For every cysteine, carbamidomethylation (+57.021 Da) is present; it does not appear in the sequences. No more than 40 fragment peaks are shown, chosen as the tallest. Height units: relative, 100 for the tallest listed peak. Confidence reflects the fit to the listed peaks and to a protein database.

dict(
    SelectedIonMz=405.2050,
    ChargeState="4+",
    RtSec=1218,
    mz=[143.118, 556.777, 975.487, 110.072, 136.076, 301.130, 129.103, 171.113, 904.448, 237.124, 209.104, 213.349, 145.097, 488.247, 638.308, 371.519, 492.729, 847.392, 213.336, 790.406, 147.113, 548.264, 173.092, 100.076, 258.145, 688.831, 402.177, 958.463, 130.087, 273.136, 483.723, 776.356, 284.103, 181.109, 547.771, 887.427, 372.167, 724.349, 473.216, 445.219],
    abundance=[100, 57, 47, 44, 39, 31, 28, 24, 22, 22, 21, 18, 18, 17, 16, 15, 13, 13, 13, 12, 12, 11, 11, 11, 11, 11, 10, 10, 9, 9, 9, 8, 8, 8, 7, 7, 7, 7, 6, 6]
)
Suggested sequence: AVATYHANTEREQK - 0.99
Modifications: none
Elemental formula: C68H108N22O24
Bond coverage: 8 of 13
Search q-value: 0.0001
Residues the ladder does not order: A1-V2, T9-Q13
Ion assignments: 147.113 = y_1 +K; 790.406 = y_6; 904.448 = y_7 +N; 975.487 = y_8 +A; 488.247 = y_8++; 556.777 = y_9++ +H; 371.519 = y_9+++; 638.308 = y_10++ +Y; 688.831 = y_11++ +T; 724.349 = y_12++ +A; 171.113 = b_2 +AV; 129.103 = y_1-H2O; 130.087 = y_1-NH3; 258.145 = y_2-NH3; 887.427 = y_7-NH3; 958.463 = y_8-NH3; 547.771 = y_9-H2O++; 548.264 = y_9-NH3++; 143.118 = a_2; 145.097 = internal AT-CO; 173.092 = internal AT; 181.109 = internal HA-CO; 209.104 = internal HA; 273.136 = internal YH-CO; 301.130 = internal YH; 372.167 = internal YHA; 402.177 = internal TYH; 473.216 = internal ATYH; 110.072 = imm(H); 136.076 = imm(Y)

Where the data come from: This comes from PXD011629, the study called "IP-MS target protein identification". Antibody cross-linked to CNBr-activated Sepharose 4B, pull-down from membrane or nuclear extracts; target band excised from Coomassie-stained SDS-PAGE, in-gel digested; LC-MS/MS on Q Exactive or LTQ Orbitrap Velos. Protease: trypsin. Dissociation method: HCD.